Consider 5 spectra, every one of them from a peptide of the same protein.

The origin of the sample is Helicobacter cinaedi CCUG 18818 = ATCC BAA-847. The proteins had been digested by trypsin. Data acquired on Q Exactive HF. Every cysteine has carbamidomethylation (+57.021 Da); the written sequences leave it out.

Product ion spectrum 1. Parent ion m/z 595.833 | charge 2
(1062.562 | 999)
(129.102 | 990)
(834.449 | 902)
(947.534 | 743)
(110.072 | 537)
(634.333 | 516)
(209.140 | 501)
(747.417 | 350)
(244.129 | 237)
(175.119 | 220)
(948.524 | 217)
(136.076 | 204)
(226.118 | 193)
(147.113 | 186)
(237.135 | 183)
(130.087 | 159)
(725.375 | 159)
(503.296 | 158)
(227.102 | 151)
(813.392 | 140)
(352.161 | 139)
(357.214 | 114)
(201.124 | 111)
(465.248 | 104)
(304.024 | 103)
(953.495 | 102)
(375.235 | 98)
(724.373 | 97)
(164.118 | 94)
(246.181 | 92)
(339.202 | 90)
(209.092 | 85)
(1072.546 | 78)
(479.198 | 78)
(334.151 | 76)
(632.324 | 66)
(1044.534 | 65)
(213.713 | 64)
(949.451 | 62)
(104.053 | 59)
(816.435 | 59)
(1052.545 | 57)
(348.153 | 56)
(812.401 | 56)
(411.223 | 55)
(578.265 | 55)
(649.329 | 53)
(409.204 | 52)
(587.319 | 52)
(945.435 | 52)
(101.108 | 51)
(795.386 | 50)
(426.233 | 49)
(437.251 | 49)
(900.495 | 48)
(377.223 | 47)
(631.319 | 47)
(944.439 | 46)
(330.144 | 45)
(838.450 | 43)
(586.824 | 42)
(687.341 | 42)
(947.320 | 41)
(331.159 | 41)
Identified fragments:
175.12: y1
375.24: y3
503.30: y4
634.33: y5
747.42: y6
834.45: y7
947.53: y8
1062.56: y9
244.13: b2
357.21: b3
816.44: b7
226.12: b2-H2O
227.10: b2-NH3
339.20: b3-H2O
426.23: b4-H2O
101.11: a1
586.82: precursor-H2O++
587.32: precursor-NH3++
201.12: int(LS)
104.05: Imm-M
Best match: KDLSIMQSLR
Conf.: confident
Other contenders: none

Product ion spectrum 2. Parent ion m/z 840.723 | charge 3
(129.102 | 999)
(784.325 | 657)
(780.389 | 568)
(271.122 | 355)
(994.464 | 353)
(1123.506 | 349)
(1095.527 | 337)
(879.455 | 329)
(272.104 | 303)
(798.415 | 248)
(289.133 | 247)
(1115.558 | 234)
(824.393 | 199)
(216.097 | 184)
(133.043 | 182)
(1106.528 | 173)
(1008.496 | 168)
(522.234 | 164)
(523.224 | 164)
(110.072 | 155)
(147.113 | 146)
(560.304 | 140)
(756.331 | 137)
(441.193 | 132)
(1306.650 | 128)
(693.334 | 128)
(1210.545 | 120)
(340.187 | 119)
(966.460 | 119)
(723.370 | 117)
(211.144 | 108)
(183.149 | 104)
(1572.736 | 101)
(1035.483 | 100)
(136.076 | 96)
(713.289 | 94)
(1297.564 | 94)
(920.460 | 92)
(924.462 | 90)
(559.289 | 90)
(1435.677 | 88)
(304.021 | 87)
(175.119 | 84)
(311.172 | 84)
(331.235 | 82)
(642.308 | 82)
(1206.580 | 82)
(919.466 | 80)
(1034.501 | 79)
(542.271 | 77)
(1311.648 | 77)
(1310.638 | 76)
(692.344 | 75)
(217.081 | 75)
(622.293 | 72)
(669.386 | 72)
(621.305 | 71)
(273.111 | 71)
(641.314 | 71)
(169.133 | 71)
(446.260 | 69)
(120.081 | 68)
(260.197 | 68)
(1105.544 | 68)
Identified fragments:
147.11: y1
260.20: y2
331.24: y3
446.26: y4
560.30: y5
723.37: y6
780.39: y7
879.46: y8
1008.50: y9
1095.53: y10
713.29: b5
784.33: b6
441.19: b7++
994.46: b8
1123.51: b9
1210.55: b10
1297.56: b11
129.10: y1-H2O
756.33: a6
340.19: int(PLE)
642.31: int(PLESSQ)
136.08: Imm-Y
Best match: DYDRYAPLESSQSEVGYNDALK
Conf.: confident
Other contenders: none
Another precursor seems to contribute: CKPVNTFVHESLADVQAVCSQK/3 at m/z 839.75, with b2 289.13, y4 522.23, y5 621.31, y6 692.34, y8 919.47, y9 1034.50

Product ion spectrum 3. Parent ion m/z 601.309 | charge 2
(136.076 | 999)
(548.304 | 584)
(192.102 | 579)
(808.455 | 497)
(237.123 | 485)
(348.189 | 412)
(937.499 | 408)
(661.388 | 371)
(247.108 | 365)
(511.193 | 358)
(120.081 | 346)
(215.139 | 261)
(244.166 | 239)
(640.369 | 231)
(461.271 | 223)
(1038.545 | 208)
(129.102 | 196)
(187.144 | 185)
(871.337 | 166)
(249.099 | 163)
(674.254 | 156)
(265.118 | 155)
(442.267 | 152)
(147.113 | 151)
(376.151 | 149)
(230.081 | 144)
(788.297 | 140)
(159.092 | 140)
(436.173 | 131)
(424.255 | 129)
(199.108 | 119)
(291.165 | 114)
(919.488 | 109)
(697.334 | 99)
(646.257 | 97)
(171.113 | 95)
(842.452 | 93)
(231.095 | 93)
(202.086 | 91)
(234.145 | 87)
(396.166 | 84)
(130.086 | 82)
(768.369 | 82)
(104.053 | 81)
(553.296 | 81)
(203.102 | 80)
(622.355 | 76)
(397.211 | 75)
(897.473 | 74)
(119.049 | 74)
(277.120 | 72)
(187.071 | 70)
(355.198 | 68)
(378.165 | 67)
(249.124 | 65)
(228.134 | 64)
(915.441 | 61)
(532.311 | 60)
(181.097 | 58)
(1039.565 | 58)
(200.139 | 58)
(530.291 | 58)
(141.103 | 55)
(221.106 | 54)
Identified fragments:
147.11: y1
234.15: y2
291.17: y3
348.19: y4
461.27: y5
548.30: y6
661.39: y7
808.46: y8
937.50: y9
1038.55: y10
265.12: b2
129.10: y1-H2O
130.09: y1-NH3
530.29: y6-H2O
919.49: y9-H2O
247.11: b2-H2O
376.15: b3-H2O
237.12: a2
171.11: int(LG)
228.13: int(LGG)
249.12: int(EF-CO)
277.12: int(EF)
378.17: int(TEF)
120.08: Imm-F
136.08: Imm-Y
Best match: YTEFLSLGGSK
Conf.: confident
Other contenders: none

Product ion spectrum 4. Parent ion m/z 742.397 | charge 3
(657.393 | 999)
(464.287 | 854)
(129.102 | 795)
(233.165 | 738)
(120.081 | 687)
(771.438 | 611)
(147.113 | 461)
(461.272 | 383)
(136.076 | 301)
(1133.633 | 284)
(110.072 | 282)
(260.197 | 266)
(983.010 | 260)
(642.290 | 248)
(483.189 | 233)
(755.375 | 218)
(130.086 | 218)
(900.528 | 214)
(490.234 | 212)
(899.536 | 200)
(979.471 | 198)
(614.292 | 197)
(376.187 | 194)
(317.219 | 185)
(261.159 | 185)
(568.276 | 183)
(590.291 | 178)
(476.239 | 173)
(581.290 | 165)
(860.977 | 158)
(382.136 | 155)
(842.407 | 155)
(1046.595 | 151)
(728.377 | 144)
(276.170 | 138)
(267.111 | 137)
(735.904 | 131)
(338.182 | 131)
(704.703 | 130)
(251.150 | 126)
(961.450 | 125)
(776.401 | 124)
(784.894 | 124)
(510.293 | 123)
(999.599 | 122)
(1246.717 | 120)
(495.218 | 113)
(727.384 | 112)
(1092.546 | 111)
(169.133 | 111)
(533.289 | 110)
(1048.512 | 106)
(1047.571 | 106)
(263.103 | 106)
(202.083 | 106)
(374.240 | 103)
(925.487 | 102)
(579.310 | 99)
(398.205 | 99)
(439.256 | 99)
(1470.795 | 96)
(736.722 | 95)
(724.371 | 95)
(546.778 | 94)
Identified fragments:
147.11: y1
260.20: y2
374.24: y3
461.27: y4
657.39: y6
771.44: y7
899.54: y8
1046.60: y9
1133.63: y10
1246.72: y11
1470.80: y13
735.90: y13++
860.98: y15++
925.49: y16++
983.01: y17++
704.70: y18+++
261.16: b2
376.19: b3
642.29: b5
755.38: b6
842.41: b7
979.47: b8
490.23: b8++
1092.55: b9
546.78: b9++
590.29: b10++
784.89: b13++
129.10: y1-H2O
130.09: y1-NH3
727.38: y13-NH3++
961.45: b8-H2O
581.29: b10-H2O++
233.17: a2
614.29: a5
736.72: precursor-NH3+++
202.08: int(SN)
251.15: int(HL)
263.10: int(FD)
267.11: int(EH)
276.17: int(FK)
338.18: int(HLS)
382.14: int(DEH)
398.21: int(NPVS)
495.22: int(DEHL)
110.07: Imm-H
120.08: Imm-F
Best match: LFDEHLSHLSFKNPVSNLK
Conf.: confident
Other contenders: none

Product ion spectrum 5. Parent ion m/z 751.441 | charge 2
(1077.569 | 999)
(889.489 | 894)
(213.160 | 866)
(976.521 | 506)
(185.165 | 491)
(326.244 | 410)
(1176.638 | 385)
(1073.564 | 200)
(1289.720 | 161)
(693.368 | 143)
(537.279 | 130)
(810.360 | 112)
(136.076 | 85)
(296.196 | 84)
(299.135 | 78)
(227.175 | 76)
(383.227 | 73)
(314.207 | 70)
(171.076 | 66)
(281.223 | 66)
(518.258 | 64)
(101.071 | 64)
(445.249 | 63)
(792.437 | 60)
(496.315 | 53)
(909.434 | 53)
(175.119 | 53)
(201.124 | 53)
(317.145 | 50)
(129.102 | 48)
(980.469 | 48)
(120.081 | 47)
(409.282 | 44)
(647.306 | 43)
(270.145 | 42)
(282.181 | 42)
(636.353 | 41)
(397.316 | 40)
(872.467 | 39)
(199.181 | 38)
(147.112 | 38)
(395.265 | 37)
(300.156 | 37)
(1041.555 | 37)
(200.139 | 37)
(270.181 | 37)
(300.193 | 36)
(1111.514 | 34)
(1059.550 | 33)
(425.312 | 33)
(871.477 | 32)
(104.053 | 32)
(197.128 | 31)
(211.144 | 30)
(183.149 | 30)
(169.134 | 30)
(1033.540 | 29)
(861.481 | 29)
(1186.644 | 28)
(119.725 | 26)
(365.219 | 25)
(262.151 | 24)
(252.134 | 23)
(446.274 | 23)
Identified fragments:
175.12: y1
262.15: y2
537.28: y5
693.37: y7
792.44: y8
889.49: y9
445.25: y9++
976.52: y10
1077.57: y11
1176.64: y12
1289.72: y13
213.16: b2
326.24: b3
425.31: b4
871.48: y9-H2O
872.47: y9-NH3
1059.55: y11-H2O
185.17: a2
397.32: a4
169.13: int(PV-CO)
197.13: int(PV)
199.18: int(LL-CO)
201.12: int(VT)
227.18: int(LL)
296.20: int(LVT-H2O)
314.21: int(LVT)
120.08: Imm-F
Best match: VLLVTSPVGVGAFSR
Conf.: confident
Other contenders: none
Another precursor seems to contribute: VIGIDLGTTNSAMAVYEGNEAK/3 at m/z 751.71, with y1 147.11, b3 270.18, y5 518.26, y7 810.36, y8 909.43, y9 980.47, y10 1111.51

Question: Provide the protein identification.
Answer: Oligoendopeptidase (pepF, A0AAI8QGY9).

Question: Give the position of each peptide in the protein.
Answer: VLLVTSPVGVGAFSR (145-159), LFDEHLSHLSFKNPVSNLK (160-178), KDLSIMQSLR (244-253), DYDRYAPLESSQSEVGYNDALK (305-326), YTEFLSLGGSK (555-565).

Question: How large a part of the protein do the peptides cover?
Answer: Together they cover 77 out of 612 residues (13%).